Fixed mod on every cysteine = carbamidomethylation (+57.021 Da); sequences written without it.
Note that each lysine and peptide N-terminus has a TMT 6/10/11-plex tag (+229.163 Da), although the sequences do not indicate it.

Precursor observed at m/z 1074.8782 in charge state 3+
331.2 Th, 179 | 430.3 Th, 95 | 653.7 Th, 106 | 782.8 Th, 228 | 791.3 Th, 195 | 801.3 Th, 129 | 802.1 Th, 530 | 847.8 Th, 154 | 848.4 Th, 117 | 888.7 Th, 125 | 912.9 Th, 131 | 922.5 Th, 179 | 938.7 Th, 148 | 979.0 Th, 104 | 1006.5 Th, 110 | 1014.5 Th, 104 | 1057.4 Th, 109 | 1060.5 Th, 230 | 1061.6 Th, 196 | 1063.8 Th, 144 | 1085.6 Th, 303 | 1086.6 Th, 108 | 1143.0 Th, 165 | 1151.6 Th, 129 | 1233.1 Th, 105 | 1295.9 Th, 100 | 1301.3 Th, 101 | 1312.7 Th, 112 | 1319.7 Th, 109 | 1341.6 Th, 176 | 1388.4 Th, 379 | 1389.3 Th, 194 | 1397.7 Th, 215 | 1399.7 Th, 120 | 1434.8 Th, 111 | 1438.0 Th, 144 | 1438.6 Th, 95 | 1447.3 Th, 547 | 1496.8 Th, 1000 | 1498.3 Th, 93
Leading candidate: IYIDSNANADQFLESNLYYDTLVVGR [0.90]
Modifications: only the fixed ones
Formula: C142[13C]4H221N34[15N]O47
Calculated mass: 3221.6084 Da
Backbone bonds with an ion: 9 of 25
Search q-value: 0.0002
Order not shown by the fragments: I1-A7, N8-Q11, F12-L13, N16-L17, Y19-L22, V24-R26
Ion assignments:
- y3, 331.2
- y4, 430.3
- y8, 922.5
- y9, 1085.6
- y11, 1312.7
- y12, 1399.7
- b7, 1006.5
- b11, 1434.8
- b13++, 847.8
- b14++, 912.9
- b17-H2O++, 1060.5
- b22-H2O++, 1388.4
- b23-H2O++, 1438.0
- y9 13C, 1086.6

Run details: Sampled organism(s): Paratrimastix pyriformis. Experimental condition: material: cells; tmt channels: differential centrifugation subcellular fractions (LOPIT). Proteolytic enzyme: trypsin. Precursors were fragmented using CID; instrument: Orbitrap Fusion. Fragments were measured at unit resolution, so match them within 0.5 m/z.